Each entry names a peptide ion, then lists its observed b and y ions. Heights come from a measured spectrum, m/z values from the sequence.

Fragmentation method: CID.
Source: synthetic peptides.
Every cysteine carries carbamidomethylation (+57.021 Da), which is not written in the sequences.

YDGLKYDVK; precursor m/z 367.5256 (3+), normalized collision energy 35
147.1128 10 y1+
246.1812 81 y2+
262.6394 8 y4++
279.0975 41 b2+
289.1526 3 b5++
326.6869 9 y5++
336.1190 5 b3+
361.2082 53 y3+
383.2289 3 y6++
411.7396 96 y7++
428.1978 78 b7++
449.2031 4 b4+
469.2531 100 y8++
477.7320 2 b8++
524.2715 12 y4+
577.2980 39 b5+
855.3883 1 b7+

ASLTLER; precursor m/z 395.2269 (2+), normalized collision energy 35
159.0764 23 b2+
175.1190 8 y1+
272.1605 8 b3+
304.1616 21 y2+
316.1923 49 y5++
359.7083 8 y6++
373.2082 23 b4+
417.2456 44 y3+
486.2922 8 b5+
518.2933 100 y4+
615.3348 3 b6+
631.3774 79 y5+
718.4094 5 y6+

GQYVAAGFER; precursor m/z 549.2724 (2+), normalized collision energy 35
175.1190 2 y1+
186.0873 18 b2+
304.1616 11 y2+
349.1506 37 b3+
448.2191 38 b4+
451.2299 11 y3+
456.7323 11 y8++
508.2514 65 y4+
519.2562 30 b5+
520.7616 6 y9++
579.2885 56 y5+
590.2933 40 b6+
647.3148 7 b7+
650.3256 100 y6+
749.3940 65 y7+
794.3832 6 b8+
912.4574 75 y8+
923.4258 5 b9+

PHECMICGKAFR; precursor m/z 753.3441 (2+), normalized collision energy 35
235.1190 33 b2+
322.1874 5 y2+
364.1616 12 b3+
393.2245 17 y3+
426.2314 2 y7++
464.6773 1 b7++
521.3195 3 y4+
524.1922 7 b4+
571.7670 8 y9++
578.3409 24 y5+
592.7541 2 b10++
636.2883 28 y10++
655.2327 17 b5+
666.2883 4 b11++
704.8177 100 y11++
738.3716 47 y6+
768.3168 18 b6+
851.4556 31 y7+
928.3474 13 b7+
982.4961 19 y8+
985.3688 4 b8+
1113.4639 17 b9+
1142.5267 69 y9+
1184.5010 4 b10+
1271.5693 93 y10+
1331.5693 16 b11+
1408.6283 1 y11+

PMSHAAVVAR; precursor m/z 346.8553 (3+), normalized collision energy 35
173.1159 2 y3++
175.1190 34 y1+
222.6501 10 y4++
227.0994 33 b4++
229.1005 8 b2+
246.1561 19 y2+
258.1686 2 y5++
262.6179 82 b5++
293.6872 5 y6++
298.1365 95 b6++
316.1326 2 b3+
362.2166 16 y7++
397.2049 5 b8++
405.7327 56 y8++
432.7234 3 b9++
444.2929 100 y4+
453.1915 40 b4+
471.2529 70 y9++
515.3300 45 y5+
524.2286 7 b5+
586.3671 13 y6+
595.2657 13 b6+
694.3341 3 b7+

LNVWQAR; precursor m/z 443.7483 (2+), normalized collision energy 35
175.1190 3 y1+
228.1343 78 b2+
246.1561 15 y2+
327.2027 43 b3+
330.1848 9 y5++
374.2146 35 y3+
387.2063 3 y6++
513.2820 8 b4+
560.2939 100 y4+
641.3406 6 b5+
659.3624 99 y5+
712.3777 4 b6+
773.4053 9 y6+

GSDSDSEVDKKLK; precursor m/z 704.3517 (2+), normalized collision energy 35
260.1969 12 y2+
347.1198 5 b4+
388.2918 15 y3+
462.1467 25 b5+
473.7820 20 y8++
516.3868 66 y4+
531.2955 6 y9++
549.1787 5 b6+
574.7570 78 b11++
631.4138 100 y5+
632.3250 32 y11++
678.2213 22 b7+
730.4822 20 y6+
777.2897 11 b8+
859.5247 9 y7+
892.3167 34 b9+
946.5568 75 y8+
1020.4116 17 b10+
1061.5837 12 y9+
1148.6157 32 y10+
1261.5907 25 b12+
1263.6427 2 y11+